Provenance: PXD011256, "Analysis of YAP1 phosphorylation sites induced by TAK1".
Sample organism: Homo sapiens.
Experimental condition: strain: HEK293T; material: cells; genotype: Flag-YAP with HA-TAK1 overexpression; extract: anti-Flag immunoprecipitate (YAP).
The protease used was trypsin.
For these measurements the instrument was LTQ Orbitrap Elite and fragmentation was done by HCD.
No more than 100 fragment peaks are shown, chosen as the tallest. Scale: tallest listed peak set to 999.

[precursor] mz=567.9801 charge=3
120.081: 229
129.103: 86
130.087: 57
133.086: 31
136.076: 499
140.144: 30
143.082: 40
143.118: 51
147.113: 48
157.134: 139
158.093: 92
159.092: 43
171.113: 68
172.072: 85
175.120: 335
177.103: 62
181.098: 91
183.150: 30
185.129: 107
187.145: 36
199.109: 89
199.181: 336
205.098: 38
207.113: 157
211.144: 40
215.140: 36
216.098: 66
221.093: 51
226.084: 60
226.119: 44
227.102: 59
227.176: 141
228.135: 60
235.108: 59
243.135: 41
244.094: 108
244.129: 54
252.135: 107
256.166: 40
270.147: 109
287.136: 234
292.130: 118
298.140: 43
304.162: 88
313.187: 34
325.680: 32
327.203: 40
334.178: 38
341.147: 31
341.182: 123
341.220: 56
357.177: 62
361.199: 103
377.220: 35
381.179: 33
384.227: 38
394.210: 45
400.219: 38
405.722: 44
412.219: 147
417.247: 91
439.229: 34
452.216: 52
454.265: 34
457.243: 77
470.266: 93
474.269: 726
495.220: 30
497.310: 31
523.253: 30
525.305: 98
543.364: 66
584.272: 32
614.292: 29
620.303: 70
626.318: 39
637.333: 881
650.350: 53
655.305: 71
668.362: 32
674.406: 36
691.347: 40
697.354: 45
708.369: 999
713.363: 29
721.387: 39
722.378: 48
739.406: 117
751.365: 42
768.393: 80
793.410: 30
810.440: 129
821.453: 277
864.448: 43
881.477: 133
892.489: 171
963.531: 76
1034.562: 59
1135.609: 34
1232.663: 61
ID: unidentified